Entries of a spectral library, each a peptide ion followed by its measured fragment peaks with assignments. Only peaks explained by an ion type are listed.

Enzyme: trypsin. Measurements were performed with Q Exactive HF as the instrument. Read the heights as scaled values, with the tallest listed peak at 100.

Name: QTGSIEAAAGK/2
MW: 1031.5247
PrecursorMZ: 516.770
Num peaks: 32
101.071 16 a1+
117.066 18 int(GS-CO)
129.102 35 y1-H2O+
130.086 15 y1-NH3+
145.060 10 int(GS)
147.113 38 y1+
173.128 10 int(SI-CO)
186.123 19 y2-H2O+
187.108 10 y2-NH3+
201.087 13 int(EA)
201.123 11 int(SI)
202.118 16 a2+
204.134 85 y2+
212.103 29 b2-H2O+
213.087 18 b2-NH3+
230.113 14 b2+
275.171 54 y3+
314.170 9 int(IEA)
346.208 35 y4+
357.140 25 b4-NH3+
417.245 61 y5+
507.767 92 precursor-H2O++
528.276 19 y6-H2O+
546.287 100 y6+
598.283 14 b6-H2O+
659.371 32 y7+
669.322 17 b7-H2O+
740.355 21 b8-H2O+
746.404 17 y8+
803.424 67 y9+
811.392 13 b9-H2O+
904.472 14 y10+
Match confidence: almost certain, 99%

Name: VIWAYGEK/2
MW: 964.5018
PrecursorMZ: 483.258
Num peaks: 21
102.055 4 immonium E
129.102 16 y1-H2O+
130.086 8 y1-NH3+
136.075 34 immonium Y
147.112 16 y1+
159.091 25 immonium W
185.164 100 a2+
187.070 2 int(GE)
213.159 11 b2+
230.128 8 int(WA-CO)
235.107 7 int(AY)
258.123 9 int(WA)
258.144 6 y2-H2O+
276.154 2 y2+
333.176 23 y3+
350.134 3 int(YGE)
368.667 8 y6-NH3++
496.238 36 y4+
567.275 25 y5+
753.354 79 y6+
866.434 7 y7+
Match confidence: almost certain, 99%

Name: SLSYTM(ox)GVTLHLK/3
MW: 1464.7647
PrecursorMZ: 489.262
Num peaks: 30
110.071 4 immonium H
129.102 12 y1-H2O+
130.086 3 y1-NH3+
136.076 9 immonium Y
147.112 7 y1+
173.128 100 a2+
201.123 24 b2+
215.139 3 int(TL)
223.107 26 int(SY-CO)
249.089 4 int(TM(ox))
251.102 11 int(SY)
251.149 5 int(LH)
260.196 5 y2+
334.139 4 int(SYT-H2O)
352.150 3 int(SYT)
352.197 6 int(TLH)
397.255 8 y3+
457.758 4 y8++
508.284 8 y9++
510.338 4 y4+
601.332 3 y11-CH4SO++
611.387 20 y5+
624.325 3 y11-H2O++
633.332 3 y11++
710.453 4 y6+
767.476 21 y7+
850.511 4 y8-CH4SO+
914.511 6 y8+
951.557 5 y9-CH4SO+
1015.558 7 y9+
Match confidence: almost certain, 99%

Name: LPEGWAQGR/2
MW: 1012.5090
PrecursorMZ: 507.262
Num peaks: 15
101.071 8 immonium Q
102.055 23 immonium E
158.093 10 y1-NH3+
175.119 66 y1+
183.149 37 a2+
211.144 12 b2+
232.140 10 y2+
284.123 10 int(PEG)
397.209 28 b4+
431.236 30 y4+
450.719 94 y8++
617.314 15 y5+
674.337 100 y6+
803.379 82 y7+
900.434 24 y8+
Match confidence: almost certain, 99%

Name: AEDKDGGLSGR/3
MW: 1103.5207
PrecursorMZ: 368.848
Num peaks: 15
102.055 27 immonium E
158.092 23 y1-NH3+
173.092 58 a2+
175.119 37 y1+
201.087 11 b2+
232.141 20 y2+
244.129 8 int(DK)
319.172 100 y3+
395.214 26 y8++
452.728 10 y9++
489.278 7 y5+
508.244 21 y10-H2O++
546.298 75 y6+
661.324 75 y7+
673.279 7 b7+
Match confidence: almost certain, 99%